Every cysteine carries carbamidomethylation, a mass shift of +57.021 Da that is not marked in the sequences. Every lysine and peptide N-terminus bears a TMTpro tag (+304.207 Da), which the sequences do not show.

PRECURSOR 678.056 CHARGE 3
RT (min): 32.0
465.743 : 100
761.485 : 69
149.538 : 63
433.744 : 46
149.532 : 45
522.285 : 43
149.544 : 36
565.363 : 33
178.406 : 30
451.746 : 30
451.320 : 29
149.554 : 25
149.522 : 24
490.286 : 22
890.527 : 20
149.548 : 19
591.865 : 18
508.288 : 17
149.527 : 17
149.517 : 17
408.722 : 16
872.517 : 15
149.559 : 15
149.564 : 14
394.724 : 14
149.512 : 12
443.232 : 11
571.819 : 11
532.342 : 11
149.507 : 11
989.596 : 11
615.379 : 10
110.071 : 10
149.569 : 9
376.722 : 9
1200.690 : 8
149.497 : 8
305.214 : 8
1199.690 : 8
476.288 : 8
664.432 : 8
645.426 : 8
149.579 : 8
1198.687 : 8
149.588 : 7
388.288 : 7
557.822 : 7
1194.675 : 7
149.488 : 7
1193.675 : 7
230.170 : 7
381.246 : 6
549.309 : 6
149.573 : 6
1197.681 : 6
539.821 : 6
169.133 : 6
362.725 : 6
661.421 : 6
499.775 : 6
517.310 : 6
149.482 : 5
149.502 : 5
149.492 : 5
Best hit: LNM(ox)HNLVEPVNK (0.99)
Modified residues: oxidation on M3
Elemental formula: C77[13C]14H152N20[15N]4O25S
Theoretical neutral mass: 2031.1432 Da
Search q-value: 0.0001
Taxon: Homo sapiens
Order taken from the database: L1-N2, M3-H4
What each peak is:
451.320,y_1
565.363,y_2
664.432,y_3
761.485,y_4
381.246,y_4^2+
890.527,y_5
989.596,y_6
532.342,b_2
408.722,b_4^2+
465.743,b_5^2+
522.285,b_6^2+
571.819,b_7^2+
872.517,y_5-H2O
1199.690,y_8-NH3
615.379,b_3-CH4SO
110.071,H immonium
305.214,whole tag
1200.690,y_8-NH3 iso1

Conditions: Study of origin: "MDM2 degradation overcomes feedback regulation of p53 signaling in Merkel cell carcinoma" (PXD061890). The sample material stems from Homo sapiens. Digestion protease: trypsin. Spectra were acquired by HCD fragmentation; the instrument was Orbitrap Fusion Lumos.